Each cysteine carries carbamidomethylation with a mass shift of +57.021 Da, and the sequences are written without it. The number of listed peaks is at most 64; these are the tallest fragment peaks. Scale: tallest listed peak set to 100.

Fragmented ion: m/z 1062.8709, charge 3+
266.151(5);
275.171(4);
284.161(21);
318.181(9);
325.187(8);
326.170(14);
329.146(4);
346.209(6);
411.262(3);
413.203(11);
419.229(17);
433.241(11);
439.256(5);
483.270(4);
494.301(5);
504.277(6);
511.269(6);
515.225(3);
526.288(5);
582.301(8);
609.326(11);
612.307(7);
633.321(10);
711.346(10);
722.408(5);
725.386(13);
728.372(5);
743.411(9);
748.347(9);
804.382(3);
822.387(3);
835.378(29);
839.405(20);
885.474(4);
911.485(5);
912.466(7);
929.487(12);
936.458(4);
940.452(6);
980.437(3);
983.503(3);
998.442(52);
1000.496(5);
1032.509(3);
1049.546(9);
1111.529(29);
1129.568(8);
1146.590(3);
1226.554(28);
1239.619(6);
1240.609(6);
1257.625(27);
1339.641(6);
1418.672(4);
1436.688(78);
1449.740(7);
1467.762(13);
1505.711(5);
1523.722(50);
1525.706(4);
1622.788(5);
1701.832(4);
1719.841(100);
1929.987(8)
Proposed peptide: GFLTPNLWAEQPLPVSPLDIYSDEASAQK
Confidence: firm, 99%
Other possibilities: none
Matched intensity: 87%; Bonds covered: 21 of 28; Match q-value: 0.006; Protein: Small ribosomal subunit protein uS5 (RPS2, P25443); Species: Saccharomyces cerevisiae; Precursor neutral mass: 3185.591 Da; Specificity: one end was not made by the enzyme
Peak identities:
* 266.151 = internal PVS-18
* 275.171 = y2
* 284.161 = internal PVS
* 318.181 = b3
* 325.187 = internal PNL
* 326.170 = internal PLD
* 329.146 = internal AEQ
* 346.209 = y3
* 413.203 = internal SPLD
* 419.229 = b4
* 433.241 = y4
* 439.256 = internal PLDI
* 494.301 = internal PLPVS
* 504.277 = y5
* 511.269 = internal PNLW
* 515.225 = internal WAEQ
* 582.301 = internal PNLWA
* 609.326 = internal PVSPLD
* 633.321 = y6
* 711.346 = internal PNLWAE
* 743.411 = b7
* 748.347 = y7
* 835.378 = y8
* 911.485 = b8-18
* 912.466 = b8-17
* 929.487 = b8
* 980.437 = y9-18
* 983.503 = b9-17
* 998.442 = y9
* 1111.529 = y10
* 1129.568 = b10
* 1226.554 = y11
* 1239.619 = b11-18
* 1240.609 = b11-17
* 1257.625 = b11
* 1339.641 = y12
* 1418.672 = y13-18
* 1436.688 = y13
* 1449.740 = b13-18
* 1467.762 = b13
* 1505.711 = y14-18
* 1523.722 = y14
* 1622.788 = y15
* 1701.832 = y16-18
* 1719.841 = y16
* 1929.987 = y18

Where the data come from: The study's record names Chlamydomonas reinhardtii and Saccharomyces cerevisiae. Recorded for this sample: material: cell lysate; medium: full medium with 2% glucose; extract: GFP-Trap co-immunoprecipitation, on-bead tryptic digest. Cleavage enzyme: trypsin. Tandem mass spectra were obtained on Q Exactive HF. Multiply charged fragments may be listed at their singly charged m/z, since the data were charge-deconvoluted.